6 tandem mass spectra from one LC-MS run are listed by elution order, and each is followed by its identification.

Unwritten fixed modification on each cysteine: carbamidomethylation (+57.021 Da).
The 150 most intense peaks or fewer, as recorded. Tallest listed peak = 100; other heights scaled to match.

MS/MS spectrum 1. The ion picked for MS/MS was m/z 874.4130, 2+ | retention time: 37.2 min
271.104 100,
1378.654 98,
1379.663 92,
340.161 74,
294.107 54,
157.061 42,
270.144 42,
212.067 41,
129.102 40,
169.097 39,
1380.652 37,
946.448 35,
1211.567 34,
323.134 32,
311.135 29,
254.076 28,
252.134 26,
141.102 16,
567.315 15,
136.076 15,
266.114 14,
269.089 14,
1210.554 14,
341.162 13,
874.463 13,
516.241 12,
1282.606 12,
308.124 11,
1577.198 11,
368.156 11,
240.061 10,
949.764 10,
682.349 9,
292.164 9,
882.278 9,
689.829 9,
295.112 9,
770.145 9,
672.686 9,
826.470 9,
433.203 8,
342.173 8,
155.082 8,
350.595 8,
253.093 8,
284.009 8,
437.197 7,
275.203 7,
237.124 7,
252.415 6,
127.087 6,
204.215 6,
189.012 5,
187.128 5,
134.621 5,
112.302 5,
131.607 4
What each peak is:
275.203: y2+
567.315: y4+
682.349: y5+
946.448: y7+
1210.554: y9+
1378.654: y11+
689.829: y11++
157.061: b1+
271.104: b2+
129.102: y1-H2O+
253.093: b2-H2O+
254.076: b2-NH3+
342.173: a3+
252.134: PAT-H2O internal
270.144: PAT internal
136.076: Y immonium
1379.663: y11+ 13C
Possible sequences:
  [+42.0106]-NNVPATYTYDEYKK, probability 99%
From protein: Collagen alpha-2(VIII) chain (COL8A2, P25067)
Residues: 640-653
Measured neutral mass: 1746.811 Da

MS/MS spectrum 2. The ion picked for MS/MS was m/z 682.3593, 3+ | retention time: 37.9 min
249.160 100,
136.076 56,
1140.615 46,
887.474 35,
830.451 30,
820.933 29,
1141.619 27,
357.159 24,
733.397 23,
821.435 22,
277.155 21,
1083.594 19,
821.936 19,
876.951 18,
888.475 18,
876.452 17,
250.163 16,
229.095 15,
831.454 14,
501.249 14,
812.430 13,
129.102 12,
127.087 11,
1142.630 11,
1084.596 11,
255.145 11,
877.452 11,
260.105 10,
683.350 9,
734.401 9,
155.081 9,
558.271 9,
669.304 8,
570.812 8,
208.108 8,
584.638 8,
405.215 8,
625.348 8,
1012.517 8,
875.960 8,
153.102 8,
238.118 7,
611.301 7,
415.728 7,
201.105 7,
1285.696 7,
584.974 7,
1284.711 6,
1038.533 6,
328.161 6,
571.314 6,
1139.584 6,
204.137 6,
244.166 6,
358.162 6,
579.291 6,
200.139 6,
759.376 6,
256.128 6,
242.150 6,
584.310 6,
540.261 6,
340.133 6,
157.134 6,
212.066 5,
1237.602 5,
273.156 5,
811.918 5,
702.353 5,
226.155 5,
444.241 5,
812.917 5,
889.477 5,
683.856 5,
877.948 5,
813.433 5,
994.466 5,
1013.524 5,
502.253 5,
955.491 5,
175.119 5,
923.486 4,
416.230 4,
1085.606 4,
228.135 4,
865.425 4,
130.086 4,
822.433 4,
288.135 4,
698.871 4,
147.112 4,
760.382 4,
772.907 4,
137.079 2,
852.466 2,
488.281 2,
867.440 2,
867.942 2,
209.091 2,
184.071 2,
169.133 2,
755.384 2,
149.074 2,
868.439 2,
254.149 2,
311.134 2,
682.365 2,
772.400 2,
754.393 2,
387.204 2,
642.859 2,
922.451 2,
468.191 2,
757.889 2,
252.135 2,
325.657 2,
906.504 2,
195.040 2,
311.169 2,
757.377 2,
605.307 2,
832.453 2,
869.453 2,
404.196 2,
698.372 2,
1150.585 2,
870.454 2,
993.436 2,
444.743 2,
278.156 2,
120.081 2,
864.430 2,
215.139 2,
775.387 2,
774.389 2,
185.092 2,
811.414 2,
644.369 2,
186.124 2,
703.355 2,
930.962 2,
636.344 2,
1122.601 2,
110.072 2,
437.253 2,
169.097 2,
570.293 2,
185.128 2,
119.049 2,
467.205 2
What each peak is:
147.112: y1+
204.137: y2+
636.344: y5+
733.397: y6+
830.451: y7+
415.728: y7++
887.474: y8+
444.241: y8++
1083.594: y10+
1140.615: y11+
570.812: y11++
772.400: y14++
820.933: y15++
277.155: b2+
405.215: b3+
129.102: y1-H2O+
130.086: y1-NH3+
186.124: y2-H2O+
1122.601: y11-H2O+
875.960: y16-H2O++
876.452: y16-NH3++
387.204: b3-H2O+
249.160: a2+
127.087: GP-CO internal
155.081: GP internal
242.150: IQ internal
252.135: GPP internal
254.149: GPV internal
311.169: GPVG internal
404.196: M[+15.9949]QK internal
501.249: PM[+15.9949]QK internal
558.271: PM[+15.9949]QKG internal
120.081: F immonium
136.076: Y immonium
137.079: Y immonium 13C
250.163: a2+ 13C
278.156: b2+ 13C
416.230: y7++ 13C
444.743: y8++ 13C
502.253: PM[+15.9949]QK internal 13C
571.314: y11++ 13C
734.401: y6+ 13C
772.907: y14++ 13C
821.435: y15++ 13C
821.936: y15++ 13C2
822.433: y15++ 13C3
831.454: y7+ 13C
832.453: y7+ 13C2
876.951: y16-NH3++ 13C
877.452: y16-NH3++ 13C2
877.948: y16-NH3++ 13C3
888.475: y8+ 13C
889.477: y8+ 13C2
1084.596: y10+ 13C
1085.606: y10+ 13C2
1141.619: y11+ 13C
1142.630: y11+ 13C2
Possible sequences:
  YIQPM[+15.9949]QKGPVGPPFREGK, probability 99%
From protein: Collagen alpha-2(VIII) chain (COL8A2, P25067)
Residues: 43-60
Measured neutral mass: 2044.056 Da

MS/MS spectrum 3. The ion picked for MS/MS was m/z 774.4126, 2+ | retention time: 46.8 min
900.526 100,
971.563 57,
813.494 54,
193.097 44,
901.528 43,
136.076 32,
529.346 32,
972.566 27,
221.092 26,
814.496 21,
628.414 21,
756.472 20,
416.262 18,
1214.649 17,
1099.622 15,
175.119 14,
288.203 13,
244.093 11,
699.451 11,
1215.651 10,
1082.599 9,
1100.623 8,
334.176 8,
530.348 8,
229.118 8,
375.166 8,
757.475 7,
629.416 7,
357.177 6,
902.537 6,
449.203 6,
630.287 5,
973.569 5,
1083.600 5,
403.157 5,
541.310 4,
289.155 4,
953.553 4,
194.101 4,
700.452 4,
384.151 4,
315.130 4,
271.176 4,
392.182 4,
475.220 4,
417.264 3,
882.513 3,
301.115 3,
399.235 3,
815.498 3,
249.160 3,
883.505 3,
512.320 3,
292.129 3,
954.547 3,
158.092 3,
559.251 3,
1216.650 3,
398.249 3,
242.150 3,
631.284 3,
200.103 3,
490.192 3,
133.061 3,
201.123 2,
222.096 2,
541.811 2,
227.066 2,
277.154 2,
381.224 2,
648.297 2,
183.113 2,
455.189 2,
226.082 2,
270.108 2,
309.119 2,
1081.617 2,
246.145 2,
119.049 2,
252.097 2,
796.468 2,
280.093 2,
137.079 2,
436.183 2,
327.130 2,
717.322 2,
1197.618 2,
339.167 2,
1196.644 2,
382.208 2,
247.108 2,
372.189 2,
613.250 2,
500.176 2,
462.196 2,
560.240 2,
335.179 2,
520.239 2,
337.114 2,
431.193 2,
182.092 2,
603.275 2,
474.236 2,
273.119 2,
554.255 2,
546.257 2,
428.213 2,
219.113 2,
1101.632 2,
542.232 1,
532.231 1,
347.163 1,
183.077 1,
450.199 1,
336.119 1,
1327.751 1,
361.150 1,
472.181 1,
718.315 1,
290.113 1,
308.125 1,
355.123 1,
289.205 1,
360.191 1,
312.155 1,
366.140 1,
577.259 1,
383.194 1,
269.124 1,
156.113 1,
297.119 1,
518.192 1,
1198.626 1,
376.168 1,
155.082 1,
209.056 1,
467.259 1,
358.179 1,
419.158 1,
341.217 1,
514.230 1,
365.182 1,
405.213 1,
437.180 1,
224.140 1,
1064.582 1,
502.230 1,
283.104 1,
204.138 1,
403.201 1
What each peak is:
175.119: y1+
288.203: y2+
416.262: y3+
529.346: y4+
628.414: y5+
699.451: y6+
756.472: y7+
813.494: y8+
900.526: y9+
971.563: y10+
1099.622: y11+
1214.649: y12+
221.092: b2+
334.176: b3+
449.203: b4+
577.259: b5+
648.297: b6+
158.092: y1-NH3+
271.176: y2-NH3+
398.249: y3-H2O+
399.235: y3-NH3+
512.320: y4-NH3+
796.468: y8-NH3+
882.513: y9-H2O+
883.505: y9-NH3+
953.553: y10-H2O+
1081.617: y11-H2O+
1082.599: y11-NH3+
541.310: y11-H2O++
1196.644: y12-H2O+
1197.618: y12-NH3+
431.193: b4-H2O+
559.251: b5-H2O+
560.240: b5-NH3+
630.287: b6-H2O+
717.322: b7-H2O+
193.097: a2+
200.103: QA internal
201.123: LD-CO internal
229.118: LD internal
242.150: LQ internal
244.093: DQ internal
249.160: YL-CO internal
273.119: ASGG internal
277.154: YL internal
315.130: DQA internal
341.217: VLQ internal
357.177: LDQ internal
392.182: YLD internal
428.213: LDQA internal
520.239: YLDQ internal
136.076: Y immonium
137.079: Y immonium 13C
194.101: a2+ 13C
222.096: b2+ 13C
289.205: y2+ 13C
335.179: b3+ 13C
358.179: LDQ internal 13C
417.264: y3+ 13C
530.348: y4+ 13C
541.811: y11-H2O++ 13C
629.416: y5+ 13C
700.452: y6+ 13C
757.475: y7+ 13C
814.496: y8+ 13C
815.498: y8+ 13C2
901.528: y9+ 13C
902.537: y9+ 13C2
972.566: y10+ 13C
973.569: y10+ 13C2
1083.600: y11-NH3+ 13C
1100.623: y11+ 13C
1101.632: y11+ 13C2
1198.626: y12-NH3+ 13C
1215.651: y12+ 13C
1216.650: y12+ 13C2
Possible sequences:
  GYLDQASGGAVLQLR, probability 99%
From protein: Collagen alpha-2(VIII) chain (COL8A2, P25067)
Residues: 654-668
Measured neutral mass: 1546.811 Da

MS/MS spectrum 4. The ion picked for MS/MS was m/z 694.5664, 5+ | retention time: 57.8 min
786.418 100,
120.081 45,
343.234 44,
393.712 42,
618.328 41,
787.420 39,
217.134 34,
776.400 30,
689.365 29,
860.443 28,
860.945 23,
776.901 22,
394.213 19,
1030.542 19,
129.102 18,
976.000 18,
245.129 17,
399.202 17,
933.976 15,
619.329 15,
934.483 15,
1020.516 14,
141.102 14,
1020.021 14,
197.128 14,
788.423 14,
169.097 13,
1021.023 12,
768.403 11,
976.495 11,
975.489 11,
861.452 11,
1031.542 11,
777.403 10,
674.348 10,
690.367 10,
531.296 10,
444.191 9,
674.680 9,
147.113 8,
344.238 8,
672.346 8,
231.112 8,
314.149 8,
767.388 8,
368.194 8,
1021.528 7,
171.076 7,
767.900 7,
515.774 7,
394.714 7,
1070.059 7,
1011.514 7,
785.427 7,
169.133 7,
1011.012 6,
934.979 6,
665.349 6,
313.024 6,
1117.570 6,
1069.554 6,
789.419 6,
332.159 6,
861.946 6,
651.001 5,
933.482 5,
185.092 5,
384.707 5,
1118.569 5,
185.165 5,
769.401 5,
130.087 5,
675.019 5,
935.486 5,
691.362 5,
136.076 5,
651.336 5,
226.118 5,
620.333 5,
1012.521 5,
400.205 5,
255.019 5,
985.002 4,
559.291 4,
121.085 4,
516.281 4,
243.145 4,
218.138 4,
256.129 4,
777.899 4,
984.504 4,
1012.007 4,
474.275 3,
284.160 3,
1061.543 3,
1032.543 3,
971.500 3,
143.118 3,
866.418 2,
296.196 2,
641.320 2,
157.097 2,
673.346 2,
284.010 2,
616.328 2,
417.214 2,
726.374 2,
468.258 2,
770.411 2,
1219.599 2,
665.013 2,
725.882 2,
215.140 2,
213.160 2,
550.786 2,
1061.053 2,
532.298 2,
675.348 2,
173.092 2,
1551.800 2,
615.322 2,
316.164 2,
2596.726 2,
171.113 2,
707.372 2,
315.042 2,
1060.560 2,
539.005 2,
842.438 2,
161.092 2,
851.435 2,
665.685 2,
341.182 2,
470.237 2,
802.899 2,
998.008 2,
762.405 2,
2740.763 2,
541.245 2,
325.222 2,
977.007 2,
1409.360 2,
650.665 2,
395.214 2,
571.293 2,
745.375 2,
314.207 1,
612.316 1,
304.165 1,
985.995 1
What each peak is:
147.113: y1+
343.234: y3+
474.275: y4+
531.296: y5+
618.328: y6+
689.365: y7+
786.418: y8+
393.712: y8++
933.482: y9+
1030.542: y10+
515.774: y10++
1117.570: y11+
559.291: y11++
243.145: b3+
468.258: b5+
615.322: b6+
672.346: b7+
785.427: b8+
971.500: b10+
725.882: b15++
1551.800: b16+
776.400: b16++
860.443: b18++
933.976: b19++
984.504: b20++
1020.021: b21++
1069.554: b22++
129.102: y1-H2O+
130.087: y1-NH3+
325.222: y3-H2O+
707.372: y14-NH3++
226.118: b3-NH3+
768.403: b8-NH3+
384.707: b8-NH3++
767.388: b16-H2O++
851.435: b18-H2O++
975.489: b20-H2O++
1011.012: b21-H2O++
1060.560: b22-H2O++
141.102: PA-CO internal
143.118: GL-CO internal
157.097: SP-CO internal
169.097: PA internal
169.133: PV-CO internal
171.113: GL internal
173.092: AT internal
185.092: SP internal
185.165: VL-CO internal
197.128: PV internal
213.160: VL internal
215.140: LT internal
217.134: PF-CO internal
245.129: PF internal
256.129: PAS internal
296.196: VLT-H2O internal
314.149: SPF-H2O internal
314.207: VLT internal
316.164: PAF internal
332.159: SPF internal
341.182: ATPA internal
417.214: TPAF internal
444.191: PASGM internal
541.245: PASGMP internal
120.081: F immonium
121.085: F immonium 13C
218.138: PF-CO internal 13C
344.238: y3+ 13C
394.213: y8++ 13C
394.714: y8++ 13C2
395.214: y8++ 13C3
532.298: y5+ 13C
619.329: y6+ 13C
620.333: y6+ 13C2
673.346: b7+ 13C
690.367: y7+ 13C
769.401: b8-NH3+ 13C
770.411: b8-NH3+ 13C2
776.901: b16++ 13C
777.403: b16++ 13C2
777.899: b16++ 13C3
787.420: y8+ 13C
788.423: y8+ 13C2
860.945: b18++ 13C
861.452: b18++ 13C2
861.946: b18++ 13C3
934.483: b19++ 13C
934.979: b19++ 13C2
935.486: b19++ 13C3
985.002: b20++ 13C
1011.514: b21-H2O++ 13C
1012.007: b21-H2O++ 13C2
1020.516: b21++ 13C
1021.023: b21++ 13C2
1021.528: b21++ 13C3
1031.542: y10+ 13C
1032.543: y10+ 13C2
1061.053: b22-H2O++ 13C
1070.059: b22++ 13C
1118.569: y11+ 13C
Possible sequences:
  GGKPQFGLGELSAHATPAFTAVLTSPFPASGMPVK, probability 99%
From protein: Collagen alpha-2(VIII) chain (COL8A2, P25067)
Residues: 559-593
Measured neutral mass: 3467.796 Da

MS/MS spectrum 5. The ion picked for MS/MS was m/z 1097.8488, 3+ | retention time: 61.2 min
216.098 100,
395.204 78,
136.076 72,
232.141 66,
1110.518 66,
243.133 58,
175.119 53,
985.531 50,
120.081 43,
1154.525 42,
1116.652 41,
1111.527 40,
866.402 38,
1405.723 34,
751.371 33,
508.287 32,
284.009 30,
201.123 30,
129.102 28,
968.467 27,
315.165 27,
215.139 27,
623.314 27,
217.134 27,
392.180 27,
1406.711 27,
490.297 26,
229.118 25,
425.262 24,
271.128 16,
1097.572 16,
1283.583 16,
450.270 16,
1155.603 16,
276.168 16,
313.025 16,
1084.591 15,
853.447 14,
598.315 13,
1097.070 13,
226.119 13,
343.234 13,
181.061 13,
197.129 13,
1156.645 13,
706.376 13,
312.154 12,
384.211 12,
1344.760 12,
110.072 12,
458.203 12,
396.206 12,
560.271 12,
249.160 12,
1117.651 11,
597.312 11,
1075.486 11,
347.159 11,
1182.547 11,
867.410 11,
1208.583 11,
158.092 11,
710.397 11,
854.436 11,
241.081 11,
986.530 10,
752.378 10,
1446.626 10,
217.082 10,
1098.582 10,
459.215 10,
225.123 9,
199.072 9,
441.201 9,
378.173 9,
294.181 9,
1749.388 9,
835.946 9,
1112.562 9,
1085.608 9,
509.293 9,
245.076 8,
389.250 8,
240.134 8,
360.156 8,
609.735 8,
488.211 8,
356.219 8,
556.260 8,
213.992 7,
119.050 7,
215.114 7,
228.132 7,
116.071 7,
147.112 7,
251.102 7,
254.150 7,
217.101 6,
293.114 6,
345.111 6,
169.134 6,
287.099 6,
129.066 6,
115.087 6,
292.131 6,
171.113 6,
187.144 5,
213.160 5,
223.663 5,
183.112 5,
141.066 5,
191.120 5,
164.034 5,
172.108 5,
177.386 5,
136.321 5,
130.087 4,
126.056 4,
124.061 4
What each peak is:
175.119: y1+
232.141: y2+
395.204: y3+
508.287: y4+
623.314: y5+
751.371: y6+
866.402: y7+
1110.518: y9+
229.118: b2+
392.180: b3+
158.092: y1-NH3+
215.114: y2-NH3+
378.173: y3-NH3+
201.123: a2+
287.099: DGN internal
360.156: PFD internal
488.211: PFDQ internal
110.072: H immonium
120.081: F immonium
136.076: Y immonium
396.206: y3+ 13C
509.293: y4+ 13C
752.378: y6+ 13C
867.410: y7+ 13C
1111.527: y9+ 13C
Possible sequences:
  DLYLASVFHATAFELDTDGNPFDQDIYGR isolated at M+1, probability 90%
From protein: Serpin H1 (SERPINH1, P50454)
Residues: 345-373
Measured neutral mass: 3290.525 Da (M+1 peak)

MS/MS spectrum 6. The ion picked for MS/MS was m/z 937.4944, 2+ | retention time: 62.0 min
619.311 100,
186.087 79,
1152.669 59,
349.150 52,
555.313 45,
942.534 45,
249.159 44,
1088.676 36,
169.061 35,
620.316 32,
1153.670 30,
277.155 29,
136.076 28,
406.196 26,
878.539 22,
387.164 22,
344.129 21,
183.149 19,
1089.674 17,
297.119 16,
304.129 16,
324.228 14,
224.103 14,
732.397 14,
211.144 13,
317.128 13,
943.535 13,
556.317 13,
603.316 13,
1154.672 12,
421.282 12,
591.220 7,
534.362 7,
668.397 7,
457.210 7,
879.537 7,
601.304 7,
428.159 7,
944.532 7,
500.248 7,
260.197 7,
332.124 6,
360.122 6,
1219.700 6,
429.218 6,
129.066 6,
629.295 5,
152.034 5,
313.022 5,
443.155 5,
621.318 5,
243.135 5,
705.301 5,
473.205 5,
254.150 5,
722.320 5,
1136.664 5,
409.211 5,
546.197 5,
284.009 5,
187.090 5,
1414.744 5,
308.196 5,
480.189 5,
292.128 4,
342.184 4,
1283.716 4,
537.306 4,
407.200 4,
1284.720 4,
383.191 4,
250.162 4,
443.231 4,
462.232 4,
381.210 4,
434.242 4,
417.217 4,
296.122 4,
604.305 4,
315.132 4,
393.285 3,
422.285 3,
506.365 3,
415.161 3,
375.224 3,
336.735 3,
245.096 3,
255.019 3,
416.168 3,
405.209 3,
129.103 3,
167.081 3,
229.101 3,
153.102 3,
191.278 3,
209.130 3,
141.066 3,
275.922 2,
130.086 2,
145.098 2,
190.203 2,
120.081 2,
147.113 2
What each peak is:
147.113: y1+
260.197: y2+
375.224: y3+
619.311: y5+
732.397: y6+
942.534: y8+
1152.669: y10+
1283.716: y11+
186.087: b2+
349.150: b3+
462.232: b4+
722.320: b6+
129.103: y1-H2O+
130.086: y1-NH3+
555.313: y5-CH4SO+
601.304: y5-H2O+
668.397: y6-CH4SO+
878.539: y8-CH4SO+
1088.676: y10-CH4SO+
169.061: b2-NH3+
332.124: b3-NH3+
434.242: a4+
183.149: PL-CO internal
211.144: PL internal
229.101: MP internal
243.135: LE internal
245.096: PM[+15.9949] internal
249.159: YL-CO internal
277.155: YL internal
292.128: QY internal
308.196: PLP internal
324.228: LPL internal
342.184: MPL internal
360.122: PM[+15.9949]D internal
406.196: YLE internal
421.282: PLPL internal
473.205: LPM[+15.9949]D internal
534.362: PLPLL internal
136.076: Y immonium
187.090: b2+ 13C
250.162: YL-CO internal 13C
407.200: YLE internal 13C
422.285: PLPL internal 13C
556.317: y5-CH4SO+ 13C
620.316: y5+ 13C
621.318: y5+ 13C2
879.537: y8-CH4SO+ 13C
943.535: y8+ 13C
944.532: y8+ 13C2
1089.674: y10-CH4SO+ 13C
1153.670: y10+ 13C
1154.672: y10+ 13C2
1284.720: y11+ 13C
Possible sequences:
  GQYLEMPLPLLPM[+15.9949]DLK, probability 99%
From protein: Collagen alpha-2(VIII) chain (COL8A2, P25067)
Residues: 61-76
Measured neutral mass: 1872.974 Da

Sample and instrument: The sample was prepared from Homo sapiens. The protease used was trypsin. Note that fragmentation was by HCD.